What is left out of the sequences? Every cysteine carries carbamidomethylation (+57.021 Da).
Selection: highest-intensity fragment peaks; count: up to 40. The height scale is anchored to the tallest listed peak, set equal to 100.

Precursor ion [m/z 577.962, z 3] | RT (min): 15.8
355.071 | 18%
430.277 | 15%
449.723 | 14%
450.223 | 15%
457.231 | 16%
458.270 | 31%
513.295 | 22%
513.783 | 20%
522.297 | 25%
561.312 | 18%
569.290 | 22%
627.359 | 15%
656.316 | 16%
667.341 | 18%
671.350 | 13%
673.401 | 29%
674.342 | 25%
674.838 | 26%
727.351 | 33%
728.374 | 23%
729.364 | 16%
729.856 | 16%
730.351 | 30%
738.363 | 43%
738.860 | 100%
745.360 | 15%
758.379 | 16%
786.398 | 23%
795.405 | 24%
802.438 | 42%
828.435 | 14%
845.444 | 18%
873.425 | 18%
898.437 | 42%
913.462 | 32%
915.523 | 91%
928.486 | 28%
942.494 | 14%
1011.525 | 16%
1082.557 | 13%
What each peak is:
674.838  y13^2
738.860  y14^2 +Q
795.405  y15^2 +I
898.437  b9
449.723  b9^2
1011.525  b10 +L
1082.557  b11 +A
729.856  y14-H2O^2
730.351  y14-NH3^2
786.398  y15-H2O^2
450.223  b9^2+i
Assignment: AAIQAGRDDLAAQ[Ammonia-loss]YASK 0.30
Measured neutral mass: 1730.864 Da

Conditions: Sample origin: Myxococcus xanthus. Cleavage enzyme: trypsin. The peptide ions were fragmented by HCD; the mass spectrometer was Orbitrap Exploris 480.